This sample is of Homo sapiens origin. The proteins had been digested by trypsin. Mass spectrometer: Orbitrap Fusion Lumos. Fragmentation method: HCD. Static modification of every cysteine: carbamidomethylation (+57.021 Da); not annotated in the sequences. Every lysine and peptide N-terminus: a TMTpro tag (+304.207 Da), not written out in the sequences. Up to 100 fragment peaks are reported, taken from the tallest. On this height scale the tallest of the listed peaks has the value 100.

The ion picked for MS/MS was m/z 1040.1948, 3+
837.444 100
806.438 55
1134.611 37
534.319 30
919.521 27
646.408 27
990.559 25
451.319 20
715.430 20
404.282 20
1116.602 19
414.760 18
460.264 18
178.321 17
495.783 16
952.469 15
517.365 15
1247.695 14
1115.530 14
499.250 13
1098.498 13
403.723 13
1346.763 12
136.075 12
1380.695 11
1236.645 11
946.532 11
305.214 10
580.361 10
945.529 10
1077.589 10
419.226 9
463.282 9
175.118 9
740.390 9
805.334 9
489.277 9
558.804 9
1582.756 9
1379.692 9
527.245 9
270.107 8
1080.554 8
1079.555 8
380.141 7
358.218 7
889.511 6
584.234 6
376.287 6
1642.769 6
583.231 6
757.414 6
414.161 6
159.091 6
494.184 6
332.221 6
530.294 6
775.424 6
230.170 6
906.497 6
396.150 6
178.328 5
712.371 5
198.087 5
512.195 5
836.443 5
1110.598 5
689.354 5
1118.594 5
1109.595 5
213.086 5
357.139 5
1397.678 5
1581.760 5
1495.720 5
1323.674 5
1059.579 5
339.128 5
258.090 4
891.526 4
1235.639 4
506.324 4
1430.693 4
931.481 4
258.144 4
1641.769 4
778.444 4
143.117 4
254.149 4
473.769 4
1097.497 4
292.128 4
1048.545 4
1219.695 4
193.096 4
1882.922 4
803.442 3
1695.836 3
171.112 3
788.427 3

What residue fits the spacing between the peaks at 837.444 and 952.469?
It works out to 115.025, which fits aspartate (D) (residue mass 115.027).

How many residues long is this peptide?
Its length is 23 residues.

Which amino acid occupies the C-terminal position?
The residue is lysine (K).

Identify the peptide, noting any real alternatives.
VLECLASGIVMPDGSGIYDPCEK [0.99]

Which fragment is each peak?
imm. Y = 136.075, int GI-CO = 143.117, int GI = 171.112, int PD = 213.086, int PC = 258.090, int SGI = 258.144, int PDG = 270.107, cleaved tag = 305.214, int PDGS = 357.139, a1 = 376.287, b1 = 404.282, int PDGSG = 414.161, y4(2+) = 419.226, y1 = 451.319, b2 = 517.365, int PDGSGI = 527.245, y2 = 580.361, b3 = 646.408, y3 = 740.390, a4 = 778.444, b4-H2O = 788.427, b4 = 806.438, y4 = 837.444, a5 = 891.526, b5 = 919.521, y5 = 952.469, b6 = 990.559, b7-H2O = 1059.579, b7 = 1077.589, y6-NH3 = 1098.498, y6 = 1115.530, b8-H2O = 1116.602, b8 = 1134.611, a9 = 1219.695, b9 = 1247.695, b10 = 1346.763, y12 = 1641.769, y12 isotope = 1642.769

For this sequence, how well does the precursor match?
From the calculated m/z, 1040.1967, an error of -1.8 ppm follows.